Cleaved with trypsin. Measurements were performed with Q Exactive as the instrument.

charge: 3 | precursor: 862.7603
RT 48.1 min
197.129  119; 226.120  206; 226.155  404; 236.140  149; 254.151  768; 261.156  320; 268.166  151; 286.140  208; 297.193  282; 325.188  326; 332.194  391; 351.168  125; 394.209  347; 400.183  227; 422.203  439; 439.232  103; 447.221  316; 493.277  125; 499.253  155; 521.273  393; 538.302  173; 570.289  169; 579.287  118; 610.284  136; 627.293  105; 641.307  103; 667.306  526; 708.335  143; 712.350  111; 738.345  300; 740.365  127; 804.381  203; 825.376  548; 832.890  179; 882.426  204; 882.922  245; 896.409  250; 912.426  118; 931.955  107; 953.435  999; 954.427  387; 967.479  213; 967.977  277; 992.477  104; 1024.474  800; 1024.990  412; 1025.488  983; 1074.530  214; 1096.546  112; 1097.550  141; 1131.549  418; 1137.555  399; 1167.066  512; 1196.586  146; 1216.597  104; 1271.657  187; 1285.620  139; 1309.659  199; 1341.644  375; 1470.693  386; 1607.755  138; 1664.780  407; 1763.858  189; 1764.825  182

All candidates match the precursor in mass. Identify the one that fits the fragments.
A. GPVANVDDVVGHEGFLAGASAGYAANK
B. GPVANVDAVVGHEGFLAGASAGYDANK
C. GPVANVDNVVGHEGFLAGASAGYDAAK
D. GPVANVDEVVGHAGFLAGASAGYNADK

B

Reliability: 99%
Assignments:
y10: 953.435
y21^2+ M+1: 1025.488
y11: 1024.474
b3: 254.151
y8: 825.376
y6: 667.306
y24^2+: 1167.066
b5-NH3: 422.203
y23^2+: 1131.549
y21^2+: 1024.990
y17: 1664.780
a3: 226.155
y12: 1137.555
b6-NH3: 521.273
y3: 332.194
y15: 1470.693
y14: 1341.644
b4: 325.188
y2: 261.156
y4: 447.221
y7: 738.345
a4: 297.193
y20^2+ M+1: 967.977
y9: 896.409
y18^2+ M+1: 882.922
internal-ANVD: 400.183
y22^2+: 1074.530
y20^2+: 967.479
internal-VDA: 286.140
y18^2+: 882.426
y16^2+: 804.381
y18: 1763.858
y17^2+: 832.890
b6: 538.302
internal-PVA: 268.166
b3-H2O: 236.140
b14-NH3: 1285.620
y16: 1607.755
y5: 610.284
internal-PV: 197.129
y19^2+: 931.955
y25^2+: 1216.597
b5: 439.232